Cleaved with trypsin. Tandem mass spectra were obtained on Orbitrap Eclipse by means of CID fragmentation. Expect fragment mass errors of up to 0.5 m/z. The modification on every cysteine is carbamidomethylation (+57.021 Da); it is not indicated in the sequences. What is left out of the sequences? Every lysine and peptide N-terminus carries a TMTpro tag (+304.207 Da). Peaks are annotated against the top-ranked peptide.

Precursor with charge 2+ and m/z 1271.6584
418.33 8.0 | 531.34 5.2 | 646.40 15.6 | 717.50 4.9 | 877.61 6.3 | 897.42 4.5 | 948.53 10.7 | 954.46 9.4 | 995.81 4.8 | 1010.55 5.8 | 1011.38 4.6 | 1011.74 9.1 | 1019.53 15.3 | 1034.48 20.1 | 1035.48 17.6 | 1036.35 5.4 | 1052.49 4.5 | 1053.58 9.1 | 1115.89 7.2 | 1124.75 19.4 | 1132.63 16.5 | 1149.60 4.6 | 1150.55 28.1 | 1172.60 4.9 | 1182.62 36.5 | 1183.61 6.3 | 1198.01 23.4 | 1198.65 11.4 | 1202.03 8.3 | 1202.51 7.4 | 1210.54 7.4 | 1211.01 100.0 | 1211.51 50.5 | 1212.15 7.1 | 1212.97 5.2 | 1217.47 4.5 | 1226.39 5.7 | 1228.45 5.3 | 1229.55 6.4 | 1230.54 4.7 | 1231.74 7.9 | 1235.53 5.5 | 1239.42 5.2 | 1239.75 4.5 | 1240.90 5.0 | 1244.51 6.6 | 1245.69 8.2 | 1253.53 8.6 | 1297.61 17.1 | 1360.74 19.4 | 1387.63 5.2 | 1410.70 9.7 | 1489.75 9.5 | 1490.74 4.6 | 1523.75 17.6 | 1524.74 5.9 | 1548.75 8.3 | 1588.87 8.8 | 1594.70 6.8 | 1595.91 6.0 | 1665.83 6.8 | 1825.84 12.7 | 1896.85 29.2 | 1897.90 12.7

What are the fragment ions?
418.33 b1, 531.34 b2, 646.40 b3, 717.50 b4, 877.61 b5, 897.42 y7, 948.53 b6, 954.46 y8, 1019.53 b7, 1053.58 y9, 1132.63 b8, 1182.62 y10, 1183.61 y10 iso1, 1245.69 b9, 1297.61 y11, 1360.74 b10, 1410.70 y12, 1489.75 b11, 1490.74 b11 iso1, 1523.75 y13, 1524.74 y13 iso1, 1588.87 b12, 1594.70 y14, 1665.83 y15, 1825.84 y16, 1896.85 y17, 1897.90 y17 iso1

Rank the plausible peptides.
{"ILDACAALLDEVGYEELSTR": 0.99}